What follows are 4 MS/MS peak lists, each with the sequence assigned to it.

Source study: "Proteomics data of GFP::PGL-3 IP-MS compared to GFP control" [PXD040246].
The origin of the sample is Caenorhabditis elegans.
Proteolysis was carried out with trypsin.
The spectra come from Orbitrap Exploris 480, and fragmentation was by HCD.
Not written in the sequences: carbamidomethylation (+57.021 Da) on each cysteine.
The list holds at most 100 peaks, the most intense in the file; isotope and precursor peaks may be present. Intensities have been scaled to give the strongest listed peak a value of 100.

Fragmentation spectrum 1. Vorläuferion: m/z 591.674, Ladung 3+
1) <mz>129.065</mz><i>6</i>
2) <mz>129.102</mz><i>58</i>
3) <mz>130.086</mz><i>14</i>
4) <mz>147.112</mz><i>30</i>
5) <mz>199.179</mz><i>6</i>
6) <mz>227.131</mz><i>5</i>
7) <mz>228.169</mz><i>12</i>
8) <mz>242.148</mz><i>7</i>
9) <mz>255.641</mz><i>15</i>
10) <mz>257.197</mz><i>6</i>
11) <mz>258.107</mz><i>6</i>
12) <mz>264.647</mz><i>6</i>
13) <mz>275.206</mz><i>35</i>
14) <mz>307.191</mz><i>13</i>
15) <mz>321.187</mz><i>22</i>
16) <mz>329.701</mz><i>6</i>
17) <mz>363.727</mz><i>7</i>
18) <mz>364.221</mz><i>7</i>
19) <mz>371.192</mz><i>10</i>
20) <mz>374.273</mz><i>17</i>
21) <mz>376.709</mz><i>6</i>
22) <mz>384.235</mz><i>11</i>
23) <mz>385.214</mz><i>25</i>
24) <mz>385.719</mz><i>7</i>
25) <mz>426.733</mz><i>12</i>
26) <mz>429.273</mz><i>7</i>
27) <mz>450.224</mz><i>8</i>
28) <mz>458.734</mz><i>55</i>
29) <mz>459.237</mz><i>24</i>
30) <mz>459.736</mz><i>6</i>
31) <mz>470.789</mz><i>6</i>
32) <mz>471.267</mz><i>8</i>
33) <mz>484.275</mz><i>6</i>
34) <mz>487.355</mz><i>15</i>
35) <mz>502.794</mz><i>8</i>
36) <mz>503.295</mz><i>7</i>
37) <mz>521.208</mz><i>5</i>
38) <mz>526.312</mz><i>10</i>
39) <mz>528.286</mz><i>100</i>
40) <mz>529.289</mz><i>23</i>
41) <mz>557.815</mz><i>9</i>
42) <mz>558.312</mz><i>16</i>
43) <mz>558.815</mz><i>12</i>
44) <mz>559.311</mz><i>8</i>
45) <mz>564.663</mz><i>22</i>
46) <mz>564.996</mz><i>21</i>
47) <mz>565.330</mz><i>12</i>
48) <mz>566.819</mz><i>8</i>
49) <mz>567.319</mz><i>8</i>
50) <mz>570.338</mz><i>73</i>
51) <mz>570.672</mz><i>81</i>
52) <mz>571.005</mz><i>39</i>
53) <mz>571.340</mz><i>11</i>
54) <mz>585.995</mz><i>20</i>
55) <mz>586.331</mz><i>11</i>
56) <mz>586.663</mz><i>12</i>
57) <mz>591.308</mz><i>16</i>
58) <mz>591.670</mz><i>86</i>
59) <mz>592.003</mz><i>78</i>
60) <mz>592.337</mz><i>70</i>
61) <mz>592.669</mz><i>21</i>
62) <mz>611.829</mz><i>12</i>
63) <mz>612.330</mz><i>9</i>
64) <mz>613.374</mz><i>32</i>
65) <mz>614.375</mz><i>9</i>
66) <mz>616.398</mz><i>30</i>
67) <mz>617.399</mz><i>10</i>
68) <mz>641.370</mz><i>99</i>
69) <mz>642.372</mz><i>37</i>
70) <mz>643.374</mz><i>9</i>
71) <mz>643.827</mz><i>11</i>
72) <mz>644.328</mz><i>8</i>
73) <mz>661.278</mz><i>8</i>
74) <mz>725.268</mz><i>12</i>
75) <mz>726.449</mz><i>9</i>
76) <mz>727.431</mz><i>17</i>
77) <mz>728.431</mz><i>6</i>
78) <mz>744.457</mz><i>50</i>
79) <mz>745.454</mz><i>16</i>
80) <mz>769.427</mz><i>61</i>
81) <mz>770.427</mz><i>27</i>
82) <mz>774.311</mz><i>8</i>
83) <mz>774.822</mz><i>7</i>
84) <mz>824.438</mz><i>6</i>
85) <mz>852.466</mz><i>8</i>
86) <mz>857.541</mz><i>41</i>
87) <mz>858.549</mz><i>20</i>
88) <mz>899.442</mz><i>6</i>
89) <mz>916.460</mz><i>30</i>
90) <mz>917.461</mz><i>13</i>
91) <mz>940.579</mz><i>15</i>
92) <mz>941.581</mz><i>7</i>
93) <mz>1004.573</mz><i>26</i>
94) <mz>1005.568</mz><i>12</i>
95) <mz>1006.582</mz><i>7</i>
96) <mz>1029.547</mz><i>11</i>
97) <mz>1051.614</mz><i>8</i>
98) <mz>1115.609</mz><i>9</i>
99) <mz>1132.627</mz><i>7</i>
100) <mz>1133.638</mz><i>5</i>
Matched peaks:
- y(1) +K, 147.112
- y(2) +K, 275.206
- y(3) +V, 374.273
- y(4) +I, 487.355
- y(5) +E, 616.398
- y(6) +Q, 744.457
- y(7) +L, 857.541
- y(7)++, 429.273
- y(8) +M[Oxidation], 1004.573
- y(8)++, 502.794
- y(9) +Q, 1132.627
- y(9)++, 566.819
- b(3) +RVQ, 384.235
- b(4) +S, 471.267
- b(5) +G, 528.286
- b(5)++, 264.647
- b(6) +I, 641.370
- b(6)++, 321.187
- b(7) +Q, 769.427
- b(7)++, 385.214
- b(8) +M[Oxidation], 916.460
- b(8)++, 458.734
- b(9) +L, 1029.547
- b(11)++ +QE, 643.827
- y(1)-H2O, 129.102
- y(1)-NH3, 130.086
- y(2)-H2O, 257.197
- y(6)-H2O, 726.449
- y(6)-NH3, 727.431
- y(6)-H2O++, 363.727
- y(6)-NH3++, 364.221
- y(8)-CH4SO, 940.579
- y(8)-CH4SO++, 470.789
- y(9)-NH3, 1115.609
- y(9)-H2O++, 557.815
- y(9)-NH3++, 558.312
- b(4)-H2O++, 227.131
- b(5)-H2O++, 255.641
- b(8)-CH4SO, 852.466
- b(8)-NH3, 899.442
- b(8)-NH3++, 450.224
- a(6), 613.374
- precursor-CH4SO+++, 570.338
- precursor-NH3+++, 585.995
- precursor+++, 591.670
- internal-VK, 228.169
- internal-IQ, 242.148
- internal-QE, 258.107
- internal-LQE, 371.192
- internal-LQEI, 484.275
- b(7)++ 13C, 385.719
- b(8)++ 13C, 459.237
- b(8)++ 13C2, 459.736
- y(8)++ 13C, 503.295
- b(5) 13C, 529.289
- y(9)-NH3++ 13C, 558.815
- y(9)++ 13C, 567.319
- precursor-CH4SO+++ 13C, 570.672
- precursor-CH4SO+++ 13C2, 571.005
- precursor-CH4SO+++ 13C3, 571.340
- precursor-NH3+++ 13C, 586.331
- precursor-NH3+++ 13C2, 586.663
- precursor+++ 13C, 592.003
- precursor+++ 13C2, 592.337
- precursor+++ 13C3, 592.669
- a(6) 13C, 614.375
- y(5) 13C, 617.399
- b(6) 13C, 642.372
- b(6) 13C2, 643.374
- b(11)++ 13C, 644.328
- y(6)-NH3 13C, 728.431
- y(6) 13C, 745.454
- b(7) 13C, 770.427
- y(7) 13C, 858.549
- b(8) 13C, 917.461
- y(8)-CH4SO 13C, 941.581
- y(9) 13C, 1133.638
Suggested sequence: RVQSGIQM[Oxidation]LQEIVKK, firm, 99%
Calculated monoisotopic mass: 1771.9978 Da
Backbone bonds with an ion: 12 of 14
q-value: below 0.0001
Measured neutral mass: 1772.000 Da

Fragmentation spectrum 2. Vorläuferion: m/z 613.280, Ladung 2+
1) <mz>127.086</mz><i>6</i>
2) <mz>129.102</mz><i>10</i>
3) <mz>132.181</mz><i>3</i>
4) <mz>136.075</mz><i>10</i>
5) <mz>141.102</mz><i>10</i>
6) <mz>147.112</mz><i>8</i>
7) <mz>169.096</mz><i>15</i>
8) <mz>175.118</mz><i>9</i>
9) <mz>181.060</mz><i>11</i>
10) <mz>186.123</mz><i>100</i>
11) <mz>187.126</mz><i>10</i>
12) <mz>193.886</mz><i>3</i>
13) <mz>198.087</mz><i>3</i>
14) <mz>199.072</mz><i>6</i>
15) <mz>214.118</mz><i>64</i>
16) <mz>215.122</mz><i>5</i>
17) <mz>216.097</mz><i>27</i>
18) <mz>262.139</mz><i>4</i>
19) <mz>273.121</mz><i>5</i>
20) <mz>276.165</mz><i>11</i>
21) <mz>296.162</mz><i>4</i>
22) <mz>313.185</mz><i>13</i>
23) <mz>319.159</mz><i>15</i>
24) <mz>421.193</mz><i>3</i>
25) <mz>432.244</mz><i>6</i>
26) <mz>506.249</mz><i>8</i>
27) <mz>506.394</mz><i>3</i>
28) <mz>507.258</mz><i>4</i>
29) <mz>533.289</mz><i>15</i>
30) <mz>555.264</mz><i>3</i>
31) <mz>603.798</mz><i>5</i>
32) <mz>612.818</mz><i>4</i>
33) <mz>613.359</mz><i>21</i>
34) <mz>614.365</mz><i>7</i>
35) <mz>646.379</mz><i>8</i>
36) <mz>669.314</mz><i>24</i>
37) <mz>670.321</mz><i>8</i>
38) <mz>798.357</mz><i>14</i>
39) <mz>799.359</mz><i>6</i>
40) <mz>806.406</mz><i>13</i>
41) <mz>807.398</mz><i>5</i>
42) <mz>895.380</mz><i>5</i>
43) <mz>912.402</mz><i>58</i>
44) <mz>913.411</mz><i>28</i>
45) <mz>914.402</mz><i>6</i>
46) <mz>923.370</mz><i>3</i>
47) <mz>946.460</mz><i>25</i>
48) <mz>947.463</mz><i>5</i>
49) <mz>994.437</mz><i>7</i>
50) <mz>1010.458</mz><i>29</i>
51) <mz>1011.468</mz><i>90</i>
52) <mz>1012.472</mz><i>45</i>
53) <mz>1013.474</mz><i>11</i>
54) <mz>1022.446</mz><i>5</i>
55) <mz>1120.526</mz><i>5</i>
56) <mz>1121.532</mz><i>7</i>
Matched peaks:
- y(1) +K, 147.112
- y(2) +D, 262.139
- y(3) +G, 319.159
- y(4) +L, 432.244
- y(5) +T, 533.289
- y(6) +L, 646.379
- y(7) +C, 806.406
- y(9) +GM[Oxidation], 1010.458
- b(2) +SQ, 216.097
- b(3) +G, 273.121
- y(1)-H2O, 129.102
- y(9)-CH4SO, 946.460
- b(2)-H2O, 198.087
- b(2)-NH3, 199.072
- y(9)-CH4SO 13C, 947.463
Suggested sequence: SQGM[Oxidation]CLTLGDK, firm, 99%
Calculated monoisotopic mass: 1224.5479 Da
Backbone bonds with an ion: 9 of 10
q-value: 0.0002
Measured neutral mass: 1224.545 Da

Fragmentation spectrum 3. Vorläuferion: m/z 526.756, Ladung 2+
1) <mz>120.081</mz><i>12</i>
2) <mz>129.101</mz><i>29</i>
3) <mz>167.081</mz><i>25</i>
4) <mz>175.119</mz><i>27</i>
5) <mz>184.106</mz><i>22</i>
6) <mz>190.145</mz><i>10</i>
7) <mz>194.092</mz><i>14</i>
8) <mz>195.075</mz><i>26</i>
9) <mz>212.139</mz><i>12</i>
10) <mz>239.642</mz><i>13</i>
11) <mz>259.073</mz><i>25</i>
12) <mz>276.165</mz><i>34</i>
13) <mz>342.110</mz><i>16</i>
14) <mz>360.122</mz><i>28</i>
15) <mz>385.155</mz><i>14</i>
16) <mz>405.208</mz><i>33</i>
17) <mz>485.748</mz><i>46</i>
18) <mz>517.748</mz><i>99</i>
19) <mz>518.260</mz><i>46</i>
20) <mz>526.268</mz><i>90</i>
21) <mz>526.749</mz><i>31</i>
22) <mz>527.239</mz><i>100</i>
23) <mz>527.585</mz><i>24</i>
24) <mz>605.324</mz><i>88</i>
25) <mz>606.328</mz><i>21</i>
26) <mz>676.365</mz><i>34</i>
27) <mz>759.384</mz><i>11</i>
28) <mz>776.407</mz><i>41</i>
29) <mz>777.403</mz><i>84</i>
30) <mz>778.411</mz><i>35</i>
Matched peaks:
- y(1) +R, 175.119
- y(2) +T, 276.165
- y(3) +E, 405.208
- y(5) +SI, 605.324
- y(6) +A, 676.365
- y(7) +T, 777.403
- y(7)-H2O, 759.384
- b(2)-NH3, 259.073
- b(3)-NH3, 360.122
- precursor-H2O++, 517.748
- y(5) 13C, 606.328
- y(7) 13C, 778.411
Suggested sequence: QM[Oxidation]TASIETR, firm, 99%
Calculated monoisotopic mass: 1051.4968 Da
Backbone bonds with an ion: 6 of 8
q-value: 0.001
Measured neutral mass: 1051.497 Da

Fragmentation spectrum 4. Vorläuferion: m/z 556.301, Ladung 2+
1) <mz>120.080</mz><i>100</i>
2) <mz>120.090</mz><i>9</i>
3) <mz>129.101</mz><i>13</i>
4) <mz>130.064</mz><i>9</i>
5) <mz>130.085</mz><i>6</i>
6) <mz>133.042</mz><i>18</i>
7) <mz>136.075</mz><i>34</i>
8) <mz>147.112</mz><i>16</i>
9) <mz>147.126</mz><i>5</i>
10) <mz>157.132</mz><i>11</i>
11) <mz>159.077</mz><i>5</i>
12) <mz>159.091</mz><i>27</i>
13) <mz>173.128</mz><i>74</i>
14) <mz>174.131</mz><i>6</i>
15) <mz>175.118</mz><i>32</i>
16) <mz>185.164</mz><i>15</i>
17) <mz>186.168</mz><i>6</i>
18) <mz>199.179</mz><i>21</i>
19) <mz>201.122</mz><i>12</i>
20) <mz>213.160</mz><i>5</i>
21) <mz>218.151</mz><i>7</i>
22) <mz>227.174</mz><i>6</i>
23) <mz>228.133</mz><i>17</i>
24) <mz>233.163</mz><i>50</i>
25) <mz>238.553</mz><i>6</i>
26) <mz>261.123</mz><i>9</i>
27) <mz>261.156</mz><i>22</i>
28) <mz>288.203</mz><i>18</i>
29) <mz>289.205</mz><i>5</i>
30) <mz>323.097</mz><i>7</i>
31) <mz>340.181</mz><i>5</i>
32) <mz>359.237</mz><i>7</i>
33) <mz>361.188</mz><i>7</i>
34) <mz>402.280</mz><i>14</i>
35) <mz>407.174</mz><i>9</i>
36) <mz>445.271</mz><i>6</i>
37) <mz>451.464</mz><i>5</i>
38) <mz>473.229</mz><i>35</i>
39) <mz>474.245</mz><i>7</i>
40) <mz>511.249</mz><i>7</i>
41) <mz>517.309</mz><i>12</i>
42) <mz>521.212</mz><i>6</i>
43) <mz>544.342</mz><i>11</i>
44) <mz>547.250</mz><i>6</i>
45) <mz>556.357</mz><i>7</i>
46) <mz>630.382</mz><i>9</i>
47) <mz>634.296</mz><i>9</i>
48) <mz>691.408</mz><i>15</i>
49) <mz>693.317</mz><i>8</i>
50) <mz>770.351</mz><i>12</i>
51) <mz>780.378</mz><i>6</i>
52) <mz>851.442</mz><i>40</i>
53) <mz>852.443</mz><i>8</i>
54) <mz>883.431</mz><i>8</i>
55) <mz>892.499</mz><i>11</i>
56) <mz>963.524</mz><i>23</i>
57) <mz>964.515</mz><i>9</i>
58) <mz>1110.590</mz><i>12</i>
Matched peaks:
- y(1) +K, 147.112
- y(2) +A, 218.151
- y(4) +NI, 445.271
- y(5) +V, 544.342
- y(6) +F, 691.408
- y(7) +C, 851.442
- y(8) +L, 964.515
- b(2) +FL, 261.156
- y(1)-H2O, 129.101
- y(1)-NH3, 130.085
- y(2)-NH3, 201.122
- y(8)-NH3++, 474.245
- a(2), 233.163
- internal-CFV, 407.174
- internal-CFVN, 521.212
- F immonium, 120.080
- C(cam) immonium, 133.042
- y(7) 13C, 852.443
Suggested sequence: FLCFVNIAK, firm, 99%
Calculated monoisotopic mass: 1110.5896 Da
Backbone bonds with an ion: 7 of 8
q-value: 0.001
Measured neutral mass: 1110.587 Da